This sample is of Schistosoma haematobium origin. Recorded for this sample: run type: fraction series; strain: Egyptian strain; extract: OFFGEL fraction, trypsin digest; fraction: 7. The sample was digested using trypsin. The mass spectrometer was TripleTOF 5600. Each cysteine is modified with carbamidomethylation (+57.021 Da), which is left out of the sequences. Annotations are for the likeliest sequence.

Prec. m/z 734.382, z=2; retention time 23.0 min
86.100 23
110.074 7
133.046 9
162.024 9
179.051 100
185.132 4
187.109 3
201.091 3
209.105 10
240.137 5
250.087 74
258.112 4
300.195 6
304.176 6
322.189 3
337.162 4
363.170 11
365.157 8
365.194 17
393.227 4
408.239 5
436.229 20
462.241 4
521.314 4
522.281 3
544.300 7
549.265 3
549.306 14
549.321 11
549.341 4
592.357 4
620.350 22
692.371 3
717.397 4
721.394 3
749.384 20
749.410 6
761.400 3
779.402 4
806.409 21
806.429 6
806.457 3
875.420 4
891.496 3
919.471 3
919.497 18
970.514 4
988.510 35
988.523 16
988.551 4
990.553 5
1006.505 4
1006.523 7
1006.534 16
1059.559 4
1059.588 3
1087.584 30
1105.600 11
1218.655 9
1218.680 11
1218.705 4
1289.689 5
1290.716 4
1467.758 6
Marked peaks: 179.051 = y1 +C; 250.087 = y2 +A; 363.170 = y3 +I; 462.241 = y4 +V; 549.265 = y5 +S; 919.471 = y9; 365.194 = b3 +VQH; 436.229 = b4 +A; 549.321 = b5 +L; 620.350 = b6 +A; 749.384 = b7 +E; 806.409 = b8 +G; 919.497 = b9 +L; 1006.534 = b10 +S; 1105.600 = b11 +V; 1218.680 = b12 +I; 988.523 = b10-H2O; 1087.584 = b11-H2O; 544.300 = b11-H2O^2; 408.239 = a4; 592.357 = a6; 721.394 = a7; 1467.758 = p; 187.109 = int. SV; 209.105 = int. HA; 322.189 = int. HAL; 337.162 = int. QHA; 393.227 = int. HALA
Best candidate: VQHALAEGLSVIAC
Confidence: confident
Other possibilities: none
Formula: C63H106N18O20S
Monoisotopic mass: 1466.7551 Da
Intensity explained: 66%
Measured neutral mass: 1466.749 Da
Order not fixed by the main ion series: V1-H3